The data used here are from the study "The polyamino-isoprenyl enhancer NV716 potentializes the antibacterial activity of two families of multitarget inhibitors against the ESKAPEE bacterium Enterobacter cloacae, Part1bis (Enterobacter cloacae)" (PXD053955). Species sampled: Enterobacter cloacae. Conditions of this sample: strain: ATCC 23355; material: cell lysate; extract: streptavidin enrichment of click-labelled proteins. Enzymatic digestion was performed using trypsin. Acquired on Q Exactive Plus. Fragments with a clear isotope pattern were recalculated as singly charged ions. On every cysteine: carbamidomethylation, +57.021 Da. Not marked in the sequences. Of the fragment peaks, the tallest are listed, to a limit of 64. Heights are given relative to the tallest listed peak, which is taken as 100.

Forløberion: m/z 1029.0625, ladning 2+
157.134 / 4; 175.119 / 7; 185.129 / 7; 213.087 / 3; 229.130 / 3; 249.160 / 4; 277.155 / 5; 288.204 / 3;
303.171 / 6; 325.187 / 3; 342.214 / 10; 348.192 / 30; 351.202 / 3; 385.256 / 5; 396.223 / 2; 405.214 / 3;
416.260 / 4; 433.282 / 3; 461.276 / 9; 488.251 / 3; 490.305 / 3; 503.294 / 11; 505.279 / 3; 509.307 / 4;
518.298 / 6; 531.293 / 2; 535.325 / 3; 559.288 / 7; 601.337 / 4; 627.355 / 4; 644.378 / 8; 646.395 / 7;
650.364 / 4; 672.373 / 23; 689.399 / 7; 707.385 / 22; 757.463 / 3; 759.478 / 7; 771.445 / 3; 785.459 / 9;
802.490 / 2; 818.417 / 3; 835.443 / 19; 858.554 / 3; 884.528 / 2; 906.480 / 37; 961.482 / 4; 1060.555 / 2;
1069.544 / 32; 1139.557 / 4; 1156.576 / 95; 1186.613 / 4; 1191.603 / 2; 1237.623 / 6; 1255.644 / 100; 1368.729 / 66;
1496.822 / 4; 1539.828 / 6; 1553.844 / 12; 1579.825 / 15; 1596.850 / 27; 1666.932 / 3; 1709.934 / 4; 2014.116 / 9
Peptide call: ALYLGK(carb)IVSYAQGFSQLR [fairly confident, 90%]
Chemical formula: C95H149N25O26
Precursor error: -0.1 ppm
Backbone bonds with an ion: 16 of 17
Measured neutral mass: 2056.110 Da
Residues the ladder does not order: A1-L2
Fragment matches: 157.134 [a2], 175.119 [y1], 185.129 [b2], 229.130 [internal GK(carb)], 249.160 [internal LY-CO], 277.155 [internal LY], 288.204 [y2], 342.214 [internal LGK(carb)], 348.192 [b3], 416.260 [y3], 433.282 [a4], 461.276 [b4], 490.305 [a5], 503.294 [y4], 505.279 [internal YLGK(carb)], 518.298 [b5], 650.364 [y5], 672.373 [b6-NH3], 689.399 [b6], 707.385 [y6], 785.459 [b7-NH3], 802.490 [b7], 818.417 [y7-NH3], 835.443 [y7], 884.528 [b8-NH3], 906.480 [y8], 1069.544 [y9], 1139.557 [y10-NH3], 1156.576 [y10], 1237.623 [y11-H2O], 1255.644 [y11], 1368.729 [y12], 1539.828 [y13], 1579.825 [y14-NH3], 1596.850 [y14], 1709.934 [y15]